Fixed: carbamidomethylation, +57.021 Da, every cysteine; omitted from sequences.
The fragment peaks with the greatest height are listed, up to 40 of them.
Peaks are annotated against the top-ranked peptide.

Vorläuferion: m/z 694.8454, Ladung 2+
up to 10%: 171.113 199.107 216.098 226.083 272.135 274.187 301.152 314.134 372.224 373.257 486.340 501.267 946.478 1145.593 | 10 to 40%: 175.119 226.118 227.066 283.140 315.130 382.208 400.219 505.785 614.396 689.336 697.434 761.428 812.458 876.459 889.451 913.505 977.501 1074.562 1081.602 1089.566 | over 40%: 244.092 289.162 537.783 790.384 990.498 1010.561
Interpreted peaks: 244.09: b2, 1010.56: y10-64, 537.78: y10(2+), 1074.56: y10, 614.40: y6, 175.12: y1, 315.13: b3, 876.46: y8, 977.50: y9, 697.43: y7-64, 913.51: y9-64, 227.07: b2-17, 812.46: y8-64, 1081.60: y11-64, 505.79: y10-64(2+), 761.43: y7, 274.19: y2, 373.26: y3, 226.08: b2-18, 199.11: PT internal, 171.11: PT-28 internal, 1145.59: y11, 216.10: a2, 486.34: y4, 314.13: PTD internal
Candidates, best first:
- DQAPTDM[Oxidation]GALVVR 99%
Mods: oxidation on M7
Formula: C57H97N17O21S
Precursor error: -0.2 ppm
Intensity explained: 58%
Bonds covered: 10 of 12
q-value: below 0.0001
Species: Cupriavidus metallidurans
Precursor neutral mass: 1387.676 Da
Order taken from the database: D1-Q2, G8-A9

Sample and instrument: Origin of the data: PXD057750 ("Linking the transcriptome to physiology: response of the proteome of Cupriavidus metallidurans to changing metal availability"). The sample was sourced from Cupriavidus metallidurans CH34. Sample details: medium: Tris-buffered mineral salt medium with sodium gluconate. Digestion was done with trypsin. Instrument: Orbitrap Exploris 480; fragmentation: HCD.